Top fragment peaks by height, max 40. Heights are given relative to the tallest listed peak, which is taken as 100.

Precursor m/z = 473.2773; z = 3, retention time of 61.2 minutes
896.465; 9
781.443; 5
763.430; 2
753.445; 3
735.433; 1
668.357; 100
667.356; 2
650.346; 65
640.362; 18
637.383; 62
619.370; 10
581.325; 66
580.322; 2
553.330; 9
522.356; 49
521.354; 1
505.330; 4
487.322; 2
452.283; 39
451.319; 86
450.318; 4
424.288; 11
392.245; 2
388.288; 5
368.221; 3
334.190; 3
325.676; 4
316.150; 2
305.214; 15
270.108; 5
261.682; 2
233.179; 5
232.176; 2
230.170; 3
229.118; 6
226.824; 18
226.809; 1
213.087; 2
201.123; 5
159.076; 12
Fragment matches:
mz,ion
451.32,y1
522.36,y2
261.68,y2²⁺
637.38,y3
452.28,b1
581.33,b2
668.36,b3
781.44,b4
896.47,b5
505.33,y2-NH3
619.37,y3-H2O
650.35,b3-H2O
763.43,b4-H2O
424.29,a1
553.33,a2
640.36,a3
753.45,a4
201.12,internal-SI
229.12,internal-ID
316.15,internal-SID
305.21,tag ion
Rank 1: [+304.2071]-FESIDAK[+304.2071]
Estimated confidence: confident, 99%
Molecular formula: C52[13C]14H106N10[15N]4O19; Monoisotopic mass: 1416.8110 Da; Precursor error: -0.6 ppm; Taxon: Bdellovibrio bacteriovorus; Order not fixed by the main ion series: none

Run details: The analysed material came from Bdellovibrio bacteriovorus HD100. Digestion protease: trypsin. Acquisition was done on Orbitrap Fusion Lumos.